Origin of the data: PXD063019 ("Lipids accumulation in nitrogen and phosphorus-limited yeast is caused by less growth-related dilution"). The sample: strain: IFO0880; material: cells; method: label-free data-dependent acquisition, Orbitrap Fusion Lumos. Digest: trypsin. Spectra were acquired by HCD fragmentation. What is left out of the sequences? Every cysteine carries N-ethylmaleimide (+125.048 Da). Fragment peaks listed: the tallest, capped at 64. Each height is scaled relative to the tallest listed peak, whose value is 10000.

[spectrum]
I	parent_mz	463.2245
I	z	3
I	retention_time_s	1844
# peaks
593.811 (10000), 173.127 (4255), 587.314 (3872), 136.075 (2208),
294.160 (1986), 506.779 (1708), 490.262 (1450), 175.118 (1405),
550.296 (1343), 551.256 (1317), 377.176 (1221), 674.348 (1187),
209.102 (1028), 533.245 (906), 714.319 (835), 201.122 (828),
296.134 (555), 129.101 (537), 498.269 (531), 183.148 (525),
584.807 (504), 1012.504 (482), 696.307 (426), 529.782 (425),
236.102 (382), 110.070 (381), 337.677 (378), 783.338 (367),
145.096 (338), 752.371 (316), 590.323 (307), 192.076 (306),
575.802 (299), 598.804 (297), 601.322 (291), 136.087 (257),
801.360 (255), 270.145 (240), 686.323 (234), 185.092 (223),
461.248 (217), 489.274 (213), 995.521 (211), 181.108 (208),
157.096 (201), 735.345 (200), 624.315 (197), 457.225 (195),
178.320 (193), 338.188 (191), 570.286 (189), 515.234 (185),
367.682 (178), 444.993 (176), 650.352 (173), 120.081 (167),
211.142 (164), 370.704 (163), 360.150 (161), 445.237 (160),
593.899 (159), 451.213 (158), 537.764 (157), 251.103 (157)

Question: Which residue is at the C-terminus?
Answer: The residue is arginine (R).

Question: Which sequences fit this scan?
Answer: AHSPSAYSPLSDR (very high, 99%)

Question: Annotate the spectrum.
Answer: immonium H (110.070); immonium Y (136.075); internal SP-CO (157.096); internal LS-CO (173.127); y1 (175.118); a2 (181.108); internal PL-CO (183.148); internal SP (185.092); internal LS (201.122); b2 (209.102); internal PL (211.142); internal YS (251.103); y5^2 (294.160); b3 (296.134); y6^2 (337.677); y3-NH3 (360.150); y3 (377.176); precursor-H2O^3 (457.225); y4 (490.262); b6-H2O (533.245); y10-H2O^2 (537.764); b6 (551.256); y5-NH3 (570.286); y5 (587.314); y6 (674.348); a7 (686.323); b7-H2O (696.307); b7 (714.319); b8-H2O (783.338); b8 (801.360)

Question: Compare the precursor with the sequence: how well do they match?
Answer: Calculated m/z: 463.2249; error: -0.8 ppm.

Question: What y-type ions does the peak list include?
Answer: y1, y3, y4, y5 and y6.